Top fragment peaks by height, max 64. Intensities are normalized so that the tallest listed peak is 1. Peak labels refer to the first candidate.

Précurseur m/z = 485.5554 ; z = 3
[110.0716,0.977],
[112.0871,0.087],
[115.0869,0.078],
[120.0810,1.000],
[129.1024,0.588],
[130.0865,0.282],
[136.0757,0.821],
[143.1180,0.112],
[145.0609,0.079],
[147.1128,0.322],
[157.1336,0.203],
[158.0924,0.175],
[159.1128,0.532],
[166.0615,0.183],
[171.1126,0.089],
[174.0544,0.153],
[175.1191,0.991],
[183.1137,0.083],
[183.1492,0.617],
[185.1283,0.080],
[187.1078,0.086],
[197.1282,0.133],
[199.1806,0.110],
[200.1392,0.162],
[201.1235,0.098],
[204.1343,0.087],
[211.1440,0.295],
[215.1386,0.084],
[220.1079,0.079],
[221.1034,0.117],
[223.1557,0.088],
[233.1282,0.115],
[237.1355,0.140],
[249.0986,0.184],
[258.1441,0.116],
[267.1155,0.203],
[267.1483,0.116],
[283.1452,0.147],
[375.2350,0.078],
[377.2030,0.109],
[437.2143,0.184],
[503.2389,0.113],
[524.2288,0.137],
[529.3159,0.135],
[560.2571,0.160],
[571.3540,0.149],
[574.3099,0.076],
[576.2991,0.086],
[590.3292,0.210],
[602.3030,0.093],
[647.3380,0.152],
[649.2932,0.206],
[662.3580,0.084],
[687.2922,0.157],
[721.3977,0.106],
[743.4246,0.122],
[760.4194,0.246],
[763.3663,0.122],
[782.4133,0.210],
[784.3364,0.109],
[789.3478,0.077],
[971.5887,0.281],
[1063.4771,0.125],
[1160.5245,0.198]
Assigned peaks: imm H (110.0716), imm R-NH3 (112.0871), imm F (120.0810), y1-NH3 (158.0924), y1 (175.1191), b4++ (233.1282), b2 (237.1355), y3 (437.2143), int. HIDH (503.2389), a5 (574.3099), b5 (602.3030), y5 (649.2932), y7-CH4SO (789.3478)
Possible peptides:
  VHIDHGM[Oxidation]PDFDR (confidence 95%)
Error: +2.4 ppm | Intensity explained: 31% | Bonds covered: 6 of 11 | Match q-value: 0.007 | Precursor neutral mass: 1453.644 Da | Order not fixed by the main ion series: V1-H2, I3-D4, G6-M7, P8-D9, F10-D11

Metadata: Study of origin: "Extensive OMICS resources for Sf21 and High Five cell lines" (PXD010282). Species listed for the study: Spodoptera frugiperda and Trichoplusia ni. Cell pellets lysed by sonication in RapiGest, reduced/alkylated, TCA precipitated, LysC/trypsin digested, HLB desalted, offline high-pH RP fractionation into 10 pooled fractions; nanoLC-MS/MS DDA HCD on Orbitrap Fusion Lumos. Recorded for this sample: strain: Sf21; material: cells; extract: tryptic peptides, high pH reversed-phase prefractionated; method: MaxQuant Andromeda peak list, HCD FTMS. Digest: trypsin. Fragment peaks have been charge-reduced to 1+ wherever their charge could be determined.